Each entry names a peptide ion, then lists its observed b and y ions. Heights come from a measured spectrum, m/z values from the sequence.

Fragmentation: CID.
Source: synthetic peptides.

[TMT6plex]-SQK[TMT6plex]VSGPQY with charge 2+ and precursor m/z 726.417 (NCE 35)
317.202 <0.020> "b1";
407.193 <0.060> "y3";
445.261 <0.030> "b2";
451.297 <0.110> "b4^2+";
464.214 <0.030> "y4";
494.813 <0.190> "b5^2+";
523.324 <0.160> "b6^2+";
551.246 <0.020> "y5";
571.850 <0.060> "b7^2+";
635.880 <1.000> "b8^2+";
650.314 <0.020> "y6";
802.519 <0.090> "b3";
901.587 <0.160> "b4";
988.619 <0.110> "b5";
1007.572 <0.040> "y7";
1045.641 <0.120> "b6";
1135.631 <0.030> "y8"

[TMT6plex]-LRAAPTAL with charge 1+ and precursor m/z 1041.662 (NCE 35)
343.254 <0.278> "b1";
401.239 <0.083> "y4";
499.355 <0.722> "b2";
543.314 <0.056> "y6";
570.393 <0.333> "b3";
641.430 <0.611> "b4";
699.415 <0.250> "y7";
738.482 <0.056> "b5";
839.530 <0.361> "b6";
910.567 <1.000> "b7"

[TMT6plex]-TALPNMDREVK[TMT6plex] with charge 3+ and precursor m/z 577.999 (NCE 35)
331.218 <0.071> "b1";
376.276 <0.329> "y1";
380.748 <1.000> "y4^2+";
402.255 <0.186> "b2";
438.261 <0.029> "y5^2+";
475.344 <0.286> "y2";
503.781 <0.057> "y6^2+";
515.339 <0.571> "b3";
560.803 <0.029> "y7^2+";
564.805 <0.157> "b8^2+";
604.387 <0.271> "y3";
609.329 <0.286> "y8^2+";
612.392 <0.029> "b4";
629.327 <0.157> "b9^2+";
665.871 <0.143> "y9^2+";
678.861 <0.086> "b10^2+";
701.390 <0.329> "y10^2+";
726.435 <0.200> "b5";
760.488 <0.043> "y4";
857.475 <0.043> "b6";
875.515 <0.014> "y5";
972.502 <0.300> "b7";
1217.651 <0.029> "y8"

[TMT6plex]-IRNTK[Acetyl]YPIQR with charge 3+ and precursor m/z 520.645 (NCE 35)
175.119 <0.200> "y1";
250.181 <0.090> "b2^2+";
257.161 <0.090> "y4^2+";
303.178 <0.060> "y2";
307.203 <0.070> "b3^2+";
338.692 <0.100> "y5^2+";
343.254 <0.050> "b1";
357.727 <0.070> "b4^2+";
416.262 <0.090> "y3";
423.745 <0.020> "y6^2+";
442.779 <0.440> "b5^2+";
474.269 <0.030> "y7^2+";
513.314 <0.830> "y4";
524.311 <0.270> "b6^2+";
572.837 <0.390> "b7^2+";
609.341 <0.040> "y9^2+";
629.379 <1.000> "b8^2+";
676.378 <0.490> "y5";
693.409 <0.790> "b9^2+";
714.446 <0.280> "b4";
846.483 <0.070> "y6";
884.552 <0.080> "b5";
947.531 <0.070> "y7";
1047.615 <0.130> "b6";
1061.574 <0.050> "y8";
1257.752 <0.030> "b8"

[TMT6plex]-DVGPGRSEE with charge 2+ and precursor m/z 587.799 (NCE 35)
345.197 <0.920> "b1";
364.135 <0.030> "y3";
406.235 <0.450> "b6^2+";
415.704 <0.100> "y8^2+";
444.266 <0.240> "b2";
449.751 <0.160> "b7^2+";
501.287 <0.370> "b3";
514.272 <0.870> "b8^2+";
520.236 <0.030> "y4";
577.258 <0.020> "y5";
598.340 <0.020> "b4";
655.361 <0.150> "b5";
674.310 <0.150> "y6";
731.332 <0.330> "y7";
830.400 <1.000> "y8"

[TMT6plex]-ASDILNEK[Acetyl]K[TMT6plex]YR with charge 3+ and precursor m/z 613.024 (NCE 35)
301.207 <0.030> "b1";
338.182 <0.020> "y2";
348.224 <0.010> "y3^2+";
388.239 <0.030> "b2";
433.276 <0.180> "y4^2+";
497.798 <0.040> "y5^2+";
503.266 <0.650> "b3";
554.819 <0.040> "y6^2+";
616.350 <0.080> "b4";
667.903 <1.000> "y8^2+";
695.440 <0.030> "y3";
725.417 <0.020> "y9^2+";
729.434 <0.110> "b5";
750.445 <0.170> "b9^2+";
768.933 <0.170> "y10^2+";
831.977 <0.240> "b10^2+";
843.477 <0.080> "b6";
865.546 <0.030> "y4";
972.520 <0.080> "b7";
994.588 <0.020> "y5";
1108.631 <0.030> "y6";
1142.625 <0.020> "b8";
1221.715 <0.010> "y7"